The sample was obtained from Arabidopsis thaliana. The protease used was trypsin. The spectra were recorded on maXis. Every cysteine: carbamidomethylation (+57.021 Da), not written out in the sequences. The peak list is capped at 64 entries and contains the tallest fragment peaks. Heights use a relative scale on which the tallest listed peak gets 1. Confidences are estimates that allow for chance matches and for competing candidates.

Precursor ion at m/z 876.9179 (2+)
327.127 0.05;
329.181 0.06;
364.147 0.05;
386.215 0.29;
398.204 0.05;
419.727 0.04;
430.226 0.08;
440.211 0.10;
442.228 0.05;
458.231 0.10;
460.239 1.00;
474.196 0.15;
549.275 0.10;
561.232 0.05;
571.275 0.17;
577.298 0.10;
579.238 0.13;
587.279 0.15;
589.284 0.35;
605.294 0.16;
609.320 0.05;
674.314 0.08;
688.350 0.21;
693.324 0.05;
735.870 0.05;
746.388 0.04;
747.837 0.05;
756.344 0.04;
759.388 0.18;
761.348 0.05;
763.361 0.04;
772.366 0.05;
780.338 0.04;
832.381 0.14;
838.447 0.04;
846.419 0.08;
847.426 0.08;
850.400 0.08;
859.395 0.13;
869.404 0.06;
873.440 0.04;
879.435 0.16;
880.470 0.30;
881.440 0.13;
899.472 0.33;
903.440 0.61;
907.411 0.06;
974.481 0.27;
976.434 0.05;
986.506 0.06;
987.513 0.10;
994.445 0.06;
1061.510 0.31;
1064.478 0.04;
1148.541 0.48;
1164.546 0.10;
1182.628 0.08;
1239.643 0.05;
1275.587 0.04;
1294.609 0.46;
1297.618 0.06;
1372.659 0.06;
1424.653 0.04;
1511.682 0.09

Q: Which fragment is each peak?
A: 460.24 is y4 | 589.28 is y5 | 688.35 is y6 | 759.39 is y7 | 846.42 is y8 | 903.44 is y9 | 974.48 is y10 | 1061.51 is y11 | 1148.54 is y12 | 1424.65 is y14 | 1511.68 is y15 | 756.34 is y15^2+ | 329.18 is b4 | 605.29 is b6 | 850.40 is b9 | 907.41 is b10 | 994.45 is b11 | 1164.55 is b13 | 442.23 is y4-18 | 571.28 is y5-18 | 747.84 is y15-17^2+ | 440.21 is b5-18 | 587.28 is b6-18 | 674.31 is b7-18 | 761.35 is b8-18 | 832.38 is b9-18 | 976.43 is b11-18 | 1275.59 is b14-18 | 577.30 is a6 | 364.15 is internal SEF | 847.43 is y8 isotope

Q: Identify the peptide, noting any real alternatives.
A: GAISEFSSAGSAVEPSEK
Chance of being right: 99%

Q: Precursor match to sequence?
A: With a calculated m/z of 876.9180, the error comes to -0.1 ppm.

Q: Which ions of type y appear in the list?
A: y4, y5, y6, y7, y8, y9, y10, y11, y12, y14 and y15.